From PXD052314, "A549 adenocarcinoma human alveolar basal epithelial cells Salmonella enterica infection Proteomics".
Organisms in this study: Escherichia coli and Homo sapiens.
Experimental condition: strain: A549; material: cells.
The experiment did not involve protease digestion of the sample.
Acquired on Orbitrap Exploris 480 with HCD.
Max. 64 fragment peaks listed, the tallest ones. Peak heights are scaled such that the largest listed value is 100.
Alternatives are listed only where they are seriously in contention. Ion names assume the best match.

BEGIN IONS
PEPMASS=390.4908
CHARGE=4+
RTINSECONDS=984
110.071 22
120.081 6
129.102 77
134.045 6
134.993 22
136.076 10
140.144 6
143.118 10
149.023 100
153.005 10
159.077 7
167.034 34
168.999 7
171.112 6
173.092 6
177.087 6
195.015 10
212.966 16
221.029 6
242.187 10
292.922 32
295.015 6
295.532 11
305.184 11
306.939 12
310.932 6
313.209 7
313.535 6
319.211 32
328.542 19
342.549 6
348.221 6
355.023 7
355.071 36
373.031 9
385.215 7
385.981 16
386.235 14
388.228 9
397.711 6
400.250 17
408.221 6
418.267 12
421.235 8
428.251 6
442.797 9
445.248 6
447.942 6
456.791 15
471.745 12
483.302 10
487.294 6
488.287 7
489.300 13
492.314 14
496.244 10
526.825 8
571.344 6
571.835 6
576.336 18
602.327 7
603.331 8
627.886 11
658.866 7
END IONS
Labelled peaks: 177.09 (y2+), 305.18 (y3+), 418.27 (y4+), 489.30 (y5+), 576.34 (y6+), 445.25 (y9++), 313.21 (b2+), 400.25 (b6++), 456.79 (b7++), 492.31 (b8++), 328.54 (b8+++), 571.34 (b10++), 627.89 (b11++), 159.08 (y2-H2O+), 483.30 (b8-H2O++), 526.83 (b9-H2O++), 386.24 (precursor-NH3++++)
Sequences that fit: {"RRTKKELASALKSA": "99%"}
Modified residues: none
Elemental formula: C66H123N23O20
Theoretical neutral mass: 1557.9315 Da
Explained intensity: 22%
Residues the ladder does not order: T3-K5, S13-A14